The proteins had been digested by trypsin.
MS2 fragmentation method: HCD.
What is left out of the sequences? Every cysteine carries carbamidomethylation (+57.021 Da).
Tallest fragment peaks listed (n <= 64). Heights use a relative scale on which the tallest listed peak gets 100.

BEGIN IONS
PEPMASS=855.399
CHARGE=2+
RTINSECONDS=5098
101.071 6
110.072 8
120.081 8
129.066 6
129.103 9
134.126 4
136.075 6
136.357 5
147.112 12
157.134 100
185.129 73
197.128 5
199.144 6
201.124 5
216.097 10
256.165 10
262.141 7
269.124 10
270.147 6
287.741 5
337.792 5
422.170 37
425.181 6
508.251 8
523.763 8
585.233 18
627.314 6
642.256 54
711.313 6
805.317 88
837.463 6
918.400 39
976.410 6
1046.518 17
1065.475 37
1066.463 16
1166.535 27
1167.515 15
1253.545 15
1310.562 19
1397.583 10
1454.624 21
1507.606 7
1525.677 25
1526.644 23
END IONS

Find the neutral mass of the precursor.
From (m/z − 1.00728) × 2 we get 1708.783 Da.

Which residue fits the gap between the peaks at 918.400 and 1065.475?
With a residue mass of 147.068, phenylalanine (F) matches the gap of 147.075.

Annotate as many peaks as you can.
y1 +K = 147.112; y2 +D = 262.141; y3 +C = 422.170; y4 +Y = 585.233; y5 +G = 642.256; y6 +Y = 805.317; y7 +I = 918.400; y8 +F = 1065.475; y10 +ST = 1253.545; y11 +G = 1310.562; y13 +GS = 1454.624; y14 +A = 1525.677; b2 +AI = 185.129; b3 +A = 256.165; y1-H2O = 129.103; b8-H2O = 627.314; a2 = 157.134; internal AG-CO = 101.071; internal AG = 129.066; internal AGS = 216.097; imm F = 120.081; imm Y = 136.075

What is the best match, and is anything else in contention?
{"AIAGSGSTFIYGYCDK": "99%"}

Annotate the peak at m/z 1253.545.
The peak at m/z 1253.545 is assigned to y10, which represents the last 10 residues (STFIYGYCDK), charge 1+.